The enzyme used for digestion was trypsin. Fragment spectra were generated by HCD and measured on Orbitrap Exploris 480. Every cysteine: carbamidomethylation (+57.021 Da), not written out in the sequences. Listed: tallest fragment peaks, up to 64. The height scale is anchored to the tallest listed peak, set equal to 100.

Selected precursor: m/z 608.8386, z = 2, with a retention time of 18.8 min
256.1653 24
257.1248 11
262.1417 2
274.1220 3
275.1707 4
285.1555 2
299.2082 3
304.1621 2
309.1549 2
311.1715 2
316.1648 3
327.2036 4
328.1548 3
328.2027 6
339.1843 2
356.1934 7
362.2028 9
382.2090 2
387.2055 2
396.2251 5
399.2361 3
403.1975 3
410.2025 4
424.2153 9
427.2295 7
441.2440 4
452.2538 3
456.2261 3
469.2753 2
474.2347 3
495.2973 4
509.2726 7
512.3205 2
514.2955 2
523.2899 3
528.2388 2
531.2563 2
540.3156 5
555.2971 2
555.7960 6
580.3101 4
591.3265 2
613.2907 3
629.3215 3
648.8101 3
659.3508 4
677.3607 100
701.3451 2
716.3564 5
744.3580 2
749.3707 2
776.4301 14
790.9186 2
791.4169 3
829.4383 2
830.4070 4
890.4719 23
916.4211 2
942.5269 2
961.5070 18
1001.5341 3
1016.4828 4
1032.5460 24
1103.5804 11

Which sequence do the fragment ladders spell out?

A neutral mass of 1215.663 Da follows from the precursor at m/z 608.8386 with charge 2+.

For the y series, read from the C-terminus and start from water plus a proton (19.018):
y(n) 275.1707: +256.1529 = a mass that would fit K + Q
y(n) 362.2028: +87.0321 = S
y(n) 509.2726: +147.0698 = F
y(n) 580.3101: +71.0375 = A
y(n) 677.3607: +97.0506 = P
y(n) 776.4301: +99.0694 = V
y(n) 890.4719: +114.0418 = N
y(n) 961.5070: +71.0351 = A
y(n) 1032.5460: +71.0390 = A
y(n) 1103.5804: +71.0344 = A
Step from the last y ion to MH+: 113.09 = L/I

b series from the N-terminal end, starting value H+ (1.007):
b(n) 256.1653: +255.1580 = a mass that would fit R + V
b(n) 327.2036: +71.0383 = A
b(n) 441.2440: +114.0404 = N
b(n) 540.3156: +99.0716 = V

These steps get as far as LAAANVPAFS<256.1529>, leaving the gaps open. Mass does not tell L from I, so L stands for either.

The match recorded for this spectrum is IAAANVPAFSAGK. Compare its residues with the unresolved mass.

256.1529 = AGK (calculated 256.154)
The peptide's calculated mass is 1215.661 Da.

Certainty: 0.99
Fragment assignments: {"677.36": "y7", "256.17": "b3", "1032.55": "y11", "890.47": "y9", "961.51": "y10", "776.43": "y8", "257.12": "AAN internal", "1103.58": "y12", "424.22": "b5-NH3", "362.20": "y4", "356.19": "AANV internal", "509.27": "y5", "540.32": "b6", "659.35": "y7-H2O", "327.20": "b4", "275.17": "y3", "441.24": "b5", "580.31": "y6", "523.29": "b6-NH3", "299.21": "a4", "403.20": "PAFS internal", "316.16": "PAF internal", "474.23": "PAFSA internal", "285.16": "ANV internal", "339.18": "y7++", "382.21": "ANVP internal", "531.26": "PAFSAG internal", "512.32": "a6", "311.17": "NVP internal"}